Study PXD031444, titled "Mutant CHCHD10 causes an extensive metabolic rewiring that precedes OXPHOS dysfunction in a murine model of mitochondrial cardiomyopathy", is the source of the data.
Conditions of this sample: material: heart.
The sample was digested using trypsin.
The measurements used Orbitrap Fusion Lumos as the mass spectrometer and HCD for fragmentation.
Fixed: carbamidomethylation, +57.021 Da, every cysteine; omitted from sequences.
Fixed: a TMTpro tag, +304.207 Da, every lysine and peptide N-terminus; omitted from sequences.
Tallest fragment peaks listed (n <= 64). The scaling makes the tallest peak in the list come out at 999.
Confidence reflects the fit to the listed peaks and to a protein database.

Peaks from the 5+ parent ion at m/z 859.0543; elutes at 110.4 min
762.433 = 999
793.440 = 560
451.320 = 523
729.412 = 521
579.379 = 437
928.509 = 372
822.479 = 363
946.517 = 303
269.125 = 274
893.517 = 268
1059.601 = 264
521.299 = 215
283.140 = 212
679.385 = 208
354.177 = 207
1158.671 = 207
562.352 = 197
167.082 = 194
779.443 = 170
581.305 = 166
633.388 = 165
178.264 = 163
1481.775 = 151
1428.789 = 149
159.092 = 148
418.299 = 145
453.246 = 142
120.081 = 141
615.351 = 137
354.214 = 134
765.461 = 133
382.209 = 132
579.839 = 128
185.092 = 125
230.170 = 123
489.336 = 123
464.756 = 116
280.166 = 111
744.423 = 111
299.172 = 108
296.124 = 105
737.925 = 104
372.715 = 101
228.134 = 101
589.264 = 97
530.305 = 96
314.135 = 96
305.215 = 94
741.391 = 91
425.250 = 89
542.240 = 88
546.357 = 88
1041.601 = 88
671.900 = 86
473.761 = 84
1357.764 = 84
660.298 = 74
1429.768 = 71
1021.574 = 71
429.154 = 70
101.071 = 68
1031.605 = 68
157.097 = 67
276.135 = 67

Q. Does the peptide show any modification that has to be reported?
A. No.

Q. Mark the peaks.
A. 451.32 y1+ +K | 579.38 y2+ +Q | 765.46 y3+ +W | 822.48 y4+ +G | 893.52 y5+ +A | 1021.57 y6+ +Q | 1481.78 y10+ | 741.39 y10++ | 418.30 b1+ +L | 489.34 b2+ +A | 546.36 b3+ +G | 633.39 b4+ +S | 762.43 b5+ +E | 946.52 b7+ +PS | 1059.60 b8+ +L | 1158.67 b9+ +V | 1357.76 b11+ +QA | 562.35 y2-NH3+ | 744.42 b5-H2O+ | 928.51 b7-H2O+ | 1041.60 b8-H2O+ | 1031.61 a8+ | 157.10 int PS-CO | 167.08 int PS-H2O | 185.09 int PS | 228.13 int VQ | 269.13 int PGN | 276.14 int FQ | 283.14 int PGQ | 296.12 int SEP-H2O | 299.17 int VQA | 314.14 int SEP | 354.18 int APGQ | 382.21 int PGNI | 429.15 int CPGN | 453.25 int PGQAV | 581.31 int PGQAVQ | 589.26 int PSEFQ | 660.30 int PSEFQA | 101.07 imm(Q) | 120.08 imm(F) | 159.09 imm(W) | 305.22 intact tag

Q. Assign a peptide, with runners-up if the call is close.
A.
  LAGSEPSLVQAAPGQAVQLFCPGNIPSEFQAGWQK (99%)